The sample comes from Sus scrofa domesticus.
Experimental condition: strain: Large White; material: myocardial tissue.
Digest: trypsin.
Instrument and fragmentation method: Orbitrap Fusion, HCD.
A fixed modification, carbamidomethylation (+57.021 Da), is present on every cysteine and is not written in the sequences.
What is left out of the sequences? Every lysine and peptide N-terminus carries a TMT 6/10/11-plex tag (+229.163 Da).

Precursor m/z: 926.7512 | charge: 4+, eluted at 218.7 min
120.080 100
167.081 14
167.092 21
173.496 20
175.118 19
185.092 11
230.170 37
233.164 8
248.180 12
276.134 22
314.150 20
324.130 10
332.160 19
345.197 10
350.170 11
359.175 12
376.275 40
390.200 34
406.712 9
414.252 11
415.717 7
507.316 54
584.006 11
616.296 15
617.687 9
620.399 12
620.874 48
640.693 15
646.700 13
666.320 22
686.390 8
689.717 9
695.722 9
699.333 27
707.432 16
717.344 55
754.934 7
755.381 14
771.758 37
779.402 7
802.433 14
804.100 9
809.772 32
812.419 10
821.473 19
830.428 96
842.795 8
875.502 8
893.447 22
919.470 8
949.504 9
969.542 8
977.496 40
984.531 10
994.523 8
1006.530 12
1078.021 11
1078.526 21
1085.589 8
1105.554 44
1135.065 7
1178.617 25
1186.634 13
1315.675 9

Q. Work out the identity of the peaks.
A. imm(F) (120.080), y1 (175.118), cleaved tag (230.170), b1 (345.197), b7+++ (414.252), b12+++ (584.006), b13+++ (617.687), b7++ (620.874), b14+++ (646.700), y5 (666.320), b15+++ (695.722), b10++ (754.934), b17+++ (771.758), y6 (779.402), b18+++ (809.772), b19+++ (842.795), b12++ (875.502), y7 (893.447), b14++ (969.542), y8 (1006.530), y10 (1178.617)

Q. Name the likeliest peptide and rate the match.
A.
  DGRPLKDGPNIQTSFLDNVATLNIFQTDR (0.99)